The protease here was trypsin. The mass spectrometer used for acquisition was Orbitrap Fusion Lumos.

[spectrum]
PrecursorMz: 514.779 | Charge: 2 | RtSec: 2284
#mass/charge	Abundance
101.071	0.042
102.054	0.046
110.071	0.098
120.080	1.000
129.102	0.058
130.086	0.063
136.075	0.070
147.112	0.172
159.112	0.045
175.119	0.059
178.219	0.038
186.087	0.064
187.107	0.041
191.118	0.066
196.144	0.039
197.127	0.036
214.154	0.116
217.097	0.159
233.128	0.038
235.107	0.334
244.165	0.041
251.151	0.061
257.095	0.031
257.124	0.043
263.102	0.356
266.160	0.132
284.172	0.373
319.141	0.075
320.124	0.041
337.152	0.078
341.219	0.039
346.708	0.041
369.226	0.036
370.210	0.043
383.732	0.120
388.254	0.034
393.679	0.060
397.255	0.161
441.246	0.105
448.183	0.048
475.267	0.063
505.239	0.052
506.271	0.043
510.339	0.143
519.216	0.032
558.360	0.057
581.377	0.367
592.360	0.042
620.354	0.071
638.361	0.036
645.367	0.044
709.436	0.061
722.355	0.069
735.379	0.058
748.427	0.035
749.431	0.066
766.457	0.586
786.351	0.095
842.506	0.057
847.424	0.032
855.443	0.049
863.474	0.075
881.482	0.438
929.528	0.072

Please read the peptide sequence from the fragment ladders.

The precursor's neutral mass is 1027.543 Da, given m/z 514.779 and charge 2+.

The y series is read from the C-terminus and starts from water plus a proton (19.018):
y1 147.112: +128.094 = K
y2 284.172: +137.060 = H
y3 397.255: +113.083 = L/I
y4 510.339: +113.084 = L/I
y5 581.377: +71.038 = A
y6 709.436: +128.059 = Q
y7 766.457: +57.021 = G
y8 881.482: +115.025 = D
Last y ion to whole peptide (MH+): 147.07 = F

The b-ion series, read from the N-terminus, with a start of 1.007 (one proton):
b2 263.102: +262.095 = tentatively D + F, or M + M, order unknown
b3 320.124: +57.022 = G
b4 448.183: +128.059 = Q
b5 519.216: +71.033 = A

FDGQALLHK matches; calculated mass 1027.545 Da. The mass differences alone cannot distinguish L from I.

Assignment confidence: 99%
Peak assignments: y1 147.112, y2 284.172, y3 397.255, y4 510.339, y5 581.377, y6 709.436, y7 766.457, y7++ 383.732, y8 881.482, y8++ 441.246, b2 263.102, b3 320.124, b4 448.183, b5 519.216, y1-H2O 129.102, y1-NH3 130.086, y2-H2O 266.160, y6-NH3++ 346.708, y7-NH3 749.431, y8-H2O 863.474, a2 235.107, precursor-NH3++ 506.271, int GQ 186.087, int LH 251.151, int GQA 257.124, int GQAL 370.210, Q immonium 101.071, H immonium 110.071, F immonium 120.080